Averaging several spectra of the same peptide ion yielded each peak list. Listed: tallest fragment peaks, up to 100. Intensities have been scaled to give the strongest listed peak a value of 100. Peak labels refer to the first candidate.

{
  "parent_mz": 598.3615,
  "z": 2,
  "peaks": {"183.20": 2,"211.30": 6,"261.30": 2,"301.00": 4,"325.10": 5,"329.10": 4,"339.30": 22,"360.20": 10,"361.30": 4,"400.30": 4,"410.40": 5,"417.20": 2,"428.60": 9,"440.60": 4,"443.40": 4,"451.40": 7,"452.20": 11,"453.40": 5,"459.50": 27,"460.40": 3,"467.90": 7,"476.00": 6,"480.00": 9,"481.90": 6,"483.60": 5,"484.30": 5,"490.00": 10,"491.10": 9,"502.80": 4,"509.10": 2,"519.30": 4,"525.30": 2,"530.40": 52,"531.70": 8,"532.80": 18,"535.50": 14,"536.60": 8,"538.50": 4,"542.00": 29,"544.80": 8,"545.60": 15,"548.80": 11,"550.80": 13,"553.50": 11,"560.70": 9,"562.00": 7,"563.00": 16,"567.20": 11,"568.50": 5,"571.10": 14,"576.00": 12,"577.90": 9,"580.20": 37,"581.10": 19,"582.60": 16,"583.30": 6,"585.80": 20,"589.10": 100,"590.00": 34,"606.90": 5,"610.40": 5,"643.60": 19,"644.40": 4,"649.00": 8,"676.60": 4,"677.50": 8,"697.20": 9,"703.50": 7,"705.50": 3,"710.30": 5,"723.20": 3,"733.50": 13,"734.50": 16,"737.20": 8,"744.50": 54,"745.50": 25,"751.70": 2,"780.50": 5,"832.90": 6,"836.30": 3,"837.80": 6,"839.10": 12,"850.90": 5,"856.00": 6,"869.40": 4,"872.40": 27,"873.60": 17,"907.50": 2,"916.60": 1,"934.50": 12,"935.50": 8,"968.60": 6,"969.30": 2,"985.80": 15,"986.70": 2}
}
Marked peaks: 183.20 a2+, 211.30 b2+, 360.20 y3+, 452.20 b4+, 459.50 y4+, 460.40 y4+ isotope, 530.40 y5+, 535.50 b5-H2O+, 542.00 y10++, 553.50 b5+, 589.10 prec-H2O++, 643.60 y6+, 644.40 y6+ isotope, 744.50 y7+, 745.50 y7+ isotope, 872.40 y8+, 873.60 y8+ isotope, 985.80 y9+, 986.70 y9+ isotope
First choice: LPIQTIAVNAR (99%)
Mods: none
From protein: Beige protein homolog 1 (lvs1, Q7LKZ7)
Taxon: Schizosaccharomyces pombe
Residues whose order the peaks leave open: N9-R11

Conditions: The sample originates from Schizosaccharomyces pombe. The peptide ions were fragmented by CID. The fragment scans are low resolution (about ±0.5 m/z).